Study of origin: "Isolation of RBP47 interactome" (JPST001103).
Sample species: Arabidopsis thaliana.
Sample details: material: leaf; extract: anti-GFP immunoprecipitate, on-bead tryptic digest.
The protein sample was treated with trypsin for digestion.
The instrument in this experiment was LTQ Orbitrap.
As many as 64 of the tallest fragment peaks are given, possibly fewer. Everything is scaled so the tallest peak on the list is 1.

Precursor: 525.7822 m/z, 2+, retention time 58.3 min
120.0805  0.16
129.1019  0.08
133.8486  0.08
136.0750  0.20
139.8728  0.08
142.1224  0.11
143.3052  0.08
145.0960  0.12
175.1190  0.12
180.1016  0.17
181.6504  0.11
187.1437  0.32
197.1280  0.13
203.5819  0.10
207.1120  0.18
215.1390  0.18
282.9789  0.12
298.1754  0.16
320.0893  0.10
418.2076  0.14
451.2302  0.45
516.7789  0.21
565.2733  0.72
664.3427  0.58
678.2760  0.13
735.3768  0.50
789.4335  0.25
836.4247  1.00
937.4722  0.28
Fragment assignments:
- 175.1190: y1 +R
- 418.2076: y3 +NE
- 565.2733: y4 +F
- 664.3427: y5 +V
- 735.3768: y6 +A
- 836.4247: y7 +T
- 937.4722: y8 +T
- 215.1390: b2 +LT
- 197.1280: b2-18
- 298.1754: b3-18
- 187.1437: a2
- 516.7789: prec-18^2
- 120.0805: Imm-F
Leading candidate: LTTAVFNER (99%)
Error: -0.7 ppm; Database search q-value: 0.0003; Residues whose order the peaks leave open: N7-E8